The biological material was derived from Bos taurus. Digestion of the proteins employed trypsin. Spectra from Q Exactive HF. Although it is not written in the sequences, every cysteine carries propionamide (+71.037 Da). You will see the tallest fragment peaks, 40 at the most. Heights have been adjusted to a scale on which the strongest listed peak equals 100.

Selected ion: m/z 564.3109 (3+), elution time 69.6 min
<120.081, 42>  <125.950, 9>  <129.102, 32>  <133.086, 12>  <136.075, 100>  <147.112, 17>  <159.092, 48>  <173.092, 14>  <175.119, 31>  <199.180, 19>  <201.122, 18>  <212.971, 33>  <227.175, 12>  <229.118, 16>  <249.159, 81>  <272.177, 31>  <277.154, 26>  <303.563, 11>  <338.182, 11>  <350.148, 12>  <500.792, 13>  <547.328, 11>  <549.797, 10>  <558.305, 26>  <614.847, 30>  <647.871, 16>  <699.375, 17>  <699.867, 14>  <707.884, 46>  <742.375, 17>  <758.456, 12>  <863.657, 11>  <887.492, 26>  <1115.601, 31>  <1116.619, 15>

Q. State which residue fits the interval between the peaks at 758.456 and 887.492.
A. Taking the difference yields 129.036, in agreement with glutamate (E), residue mass 129.043.

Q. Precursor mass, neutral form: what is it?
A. The calculation (m/z − 1.00728) × 3 returns 1689.911 Da.

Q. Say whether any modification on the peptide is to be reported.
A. The answer is no.

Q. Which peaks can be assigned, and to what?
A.
175.119	y1 +R
758.456	y6
887.492	y7 +E
500.792	y8++ +I
1115.601	y9 +D
558.305	y9++
614.847	y10++ +L
707.884	y11++ +W
277.154	b2 +LY
549.797	y9-NH3++
699.375	y11-NH3++
249.159	a2
201.122	int LD-CO
229.118	int LD
350.148	int YW
136.075	immonium Y
159.092	immonium W

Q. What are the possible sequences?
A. LYWLDIENKVIER (confidence 99%)

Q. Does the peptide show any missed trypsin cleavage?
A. 1, after K9.

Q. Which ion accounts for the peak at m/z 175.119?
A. mz=175.119; ion=y1; description=the last residue (R), charge 1+

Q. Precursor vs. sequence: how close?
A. The theoretical m/z is 564.3103, which gives an error of +1.1 ppm.

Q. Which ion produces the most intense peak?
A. Peak at m/z 136.075, assigned immonium Y: the immonium ion of tyrosine.